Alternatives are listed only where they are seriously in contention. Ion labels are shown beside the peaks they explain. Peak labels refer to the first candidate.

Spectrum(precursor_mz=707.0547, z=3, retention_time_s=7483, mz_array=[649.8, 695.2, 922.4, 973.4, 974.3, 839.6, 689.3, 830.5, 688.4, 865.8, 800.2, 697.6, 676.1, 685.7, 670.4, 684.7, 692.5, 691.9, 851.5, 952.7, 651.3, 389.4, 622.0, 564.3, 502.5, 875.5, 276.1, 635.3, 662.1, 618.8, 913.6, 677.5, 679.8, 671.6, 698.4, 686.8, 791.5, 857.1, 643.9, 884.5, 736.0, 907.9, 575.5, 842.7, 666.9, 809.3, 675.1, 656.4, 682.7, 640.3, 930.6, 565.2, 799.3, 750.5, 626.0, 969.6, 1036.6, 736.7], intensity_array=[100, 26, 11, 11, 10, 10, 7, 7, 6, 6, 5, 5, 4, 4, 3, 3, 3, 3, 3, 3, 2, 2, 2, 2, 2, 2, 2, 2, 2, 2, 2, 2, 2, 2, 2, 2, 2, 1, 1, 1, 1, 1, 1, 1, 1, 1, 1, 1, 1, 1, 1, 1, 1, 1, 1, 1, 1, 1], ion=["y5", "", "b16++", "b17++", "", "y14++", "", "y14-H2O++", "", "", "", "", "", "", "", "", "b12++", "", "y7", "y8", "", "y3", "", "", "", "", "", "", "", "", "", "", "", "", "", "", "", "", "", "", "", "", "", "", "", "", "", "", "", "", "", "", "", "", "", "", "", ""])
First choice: QLTVPELC[Carbamidomethyl]LLTDSFILTR [90%]
Mods: carbamidomethylation on C8
Formula: C95H159N23O29S
Error: +1.3 ppm
Backbone bonds with an ion: 8 of 17
Order taken from the database: Q1-V4, P5-L10, F14-I15

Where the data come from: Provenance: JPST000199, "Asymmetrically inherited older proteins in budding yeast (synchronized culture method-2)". Origin (species): Saccharomyces cerevisiae. Conditions of this sample: run type: fraction series; material: mother cells; time: one synchronized cell cycle from virgin G1 cells; fraction: 4. Proteolysis was carried out with trypsin. The peptides were measured on LTQ Orbitrap. Low-resolution MS/MS; allow 0.5 m/z on fragment masses.